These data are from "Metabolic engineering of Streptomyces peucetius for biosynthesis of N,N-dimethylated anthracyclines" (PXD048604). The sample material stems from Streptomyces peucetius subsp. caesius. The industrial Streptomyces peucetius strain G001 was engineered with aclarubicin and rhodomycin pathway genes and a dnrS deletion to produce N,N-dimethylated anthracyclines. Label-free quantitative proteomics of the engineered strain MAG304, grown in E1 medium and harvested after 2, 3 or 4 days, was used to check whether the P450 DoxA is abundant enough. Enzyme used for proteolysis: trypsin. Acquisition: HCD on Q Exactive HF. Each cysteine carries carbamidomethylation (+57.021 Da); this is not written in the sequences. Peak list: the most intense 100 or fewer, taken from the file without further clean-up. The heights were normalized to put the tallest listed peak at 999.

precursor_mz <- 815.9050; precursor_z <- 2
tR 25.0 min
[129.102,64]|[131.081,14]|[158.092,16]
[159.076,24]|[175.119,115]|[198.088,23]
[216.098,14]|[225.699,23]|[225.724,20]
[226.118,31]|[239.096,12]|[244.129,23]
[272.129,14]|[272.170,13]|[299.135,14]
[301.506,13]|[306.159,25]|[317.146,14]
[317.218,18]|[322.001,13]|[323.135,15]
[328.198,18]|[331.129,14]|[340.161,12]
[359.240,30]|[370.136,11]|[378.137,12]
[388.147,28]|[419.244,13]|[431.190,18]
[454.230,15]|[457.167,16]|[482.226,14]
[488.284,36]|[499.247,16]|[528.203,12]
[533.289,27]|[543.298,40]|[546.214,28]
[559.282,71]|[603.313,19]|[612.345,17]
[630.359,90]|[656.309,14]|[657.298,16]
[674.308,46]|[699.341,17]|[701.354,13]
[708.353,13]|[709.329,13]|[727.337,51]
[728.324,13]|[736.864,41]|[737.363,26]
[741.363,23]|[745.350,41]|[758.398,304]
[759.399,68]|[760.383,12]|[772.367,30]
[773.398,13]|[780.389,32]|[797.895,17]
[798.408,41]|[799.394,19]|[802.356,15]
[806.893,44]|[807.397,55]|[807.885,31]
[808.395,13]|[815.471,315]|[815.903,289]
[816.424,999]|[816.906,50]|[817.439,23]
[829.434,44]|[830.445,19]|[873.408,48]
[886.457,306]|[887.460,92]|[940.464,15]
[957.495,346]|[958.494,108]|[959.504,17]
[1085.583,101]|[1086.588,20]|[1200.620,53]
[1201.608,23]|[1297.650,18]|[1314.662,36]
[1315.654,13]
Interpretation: ASGTNDKAGAPQNLMR
How sure: 0.99
PTMs: none
Bonds covered: 14 of 15
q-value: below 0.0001
Species: Streptomyces peucetius
Neutral mass: 1629.795 Da
Order not shown by the fragments: P11-Q12
Marked peaks: 131.081 = a2, 158.092 = y1-NH3, 159.076 = b2, 175.119 = y1, 198.088 = b3-H2O, 216.098 = b3, 226.118 = int. PQ, 244.129 = int. DK, 299.135 = b4-H2O, 306.159 = y2, 317.146 = b4, 328.198 = int. KAGA, 340.161 = int. PQN, 388.147 = int. GTND, 419.244 = y3, 431.190 = b5, 528.203 = b6-H2O, 533.289 = y4, 543.298 = y10^2, 546.214 = b6, 656.309 = b7-H2O, 674.308 = b7, 699.341 = y13-H2O^2, 708.353 = y13^2, 727.337 = b8-H2O, 728.324 = b8-NH3, 736.864 = y14^2, 737.363 = y14^2 iso1, 741.363 = y6-NH3, 745.350 = b8, 758.398 = y6, 759.399 = y6 iso1, 780.389 = y15^2, 806.893 = precursor-H2O^2, 807.397 = precursor-NH3^2, 815.903 = precursor^2, 829.434 = y7, 873.408 = b10, 886.457 = y8, 887.460 = y8 iso1, 940.464 = y9-NH3, 957.495 = y9, 958.494 = y9 iso1, 959.504 = y9 iso2, 1085.583 = y10, 1086.588 = y10 iso1, 1200.620 = y11, 1297.650 = y12-NH3, 1314.662 = y12